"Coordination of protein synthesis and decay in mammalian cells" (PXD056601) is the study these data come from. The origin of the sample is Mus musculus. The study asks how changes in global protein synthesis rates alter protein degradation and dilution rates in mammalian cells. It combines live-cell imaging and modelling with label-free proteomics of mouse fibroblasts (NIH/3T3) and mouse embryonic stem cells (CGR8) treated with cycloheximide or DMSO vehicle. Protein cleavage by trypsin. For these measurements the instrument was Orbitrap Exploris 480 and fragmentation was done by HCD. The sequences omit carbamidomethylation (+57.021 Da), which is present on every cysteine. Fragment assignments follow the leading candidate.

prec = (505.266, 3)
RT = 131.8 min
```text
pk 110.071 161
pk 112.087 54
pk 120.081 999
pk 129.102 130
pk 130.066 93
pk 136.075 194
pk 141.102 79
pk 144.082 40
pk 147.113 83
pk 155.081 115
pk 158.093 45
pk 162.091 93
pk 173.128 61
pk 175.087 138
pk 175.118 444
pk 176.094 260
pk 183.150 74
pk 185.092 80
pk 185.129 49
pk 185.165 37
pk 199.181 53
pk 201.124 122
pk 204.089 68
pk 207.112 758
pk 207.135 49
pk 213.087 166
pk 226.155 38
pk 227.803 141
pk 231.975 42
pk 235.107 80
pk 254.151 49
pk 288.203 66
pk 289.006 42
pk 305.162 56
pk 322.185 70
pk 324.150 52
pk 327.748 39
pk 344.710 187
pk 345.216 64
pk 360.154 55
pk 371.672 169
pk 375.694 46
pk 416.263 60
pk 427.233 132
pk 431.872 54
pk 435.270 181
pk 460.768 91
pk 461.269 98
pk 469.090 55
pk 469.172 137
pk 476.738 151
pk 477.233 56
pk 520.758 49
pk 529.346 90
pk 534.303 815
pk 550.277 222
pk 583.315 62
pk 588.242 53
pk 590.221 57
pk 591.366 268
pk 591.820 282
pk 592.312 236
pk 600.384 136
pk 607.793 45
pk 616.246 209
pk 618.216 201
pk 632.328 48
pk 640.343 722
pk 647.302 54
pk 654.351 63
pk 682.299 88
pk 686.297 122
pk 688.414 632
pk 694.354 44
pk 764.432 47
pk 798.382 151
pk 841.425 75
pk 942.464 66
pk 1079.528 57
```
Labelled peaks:
ion	m/z
F immonium	120.08
a2	207.11
y11++	640.34
y6	688.41
y1	175.12
y10++	591.82
y5	591.37
b5	616.25
y6++	344.71
y3	435.27
b4	469.17
y11+++	427.23
int(PG)	155.08
b2	235.11
y2	322.19
y10-NH3++	583.32
b10	1079.53
y2-NH3	305.16
R-NH3 immonium	112.09
a5	588.24
int(PGV)	254.15
y1-NH3	158.09
Peptide candidates: {"SFPDFPIPGVLFR and a sodium ion in place of a proton (+21.982 Da), position not fixed by the fragments": "90%"}
Protein match: Adenine phosphoribosyltransferase (Aprt, P08030); Position in protein: 15-27; Observed mass: 1512.776 Da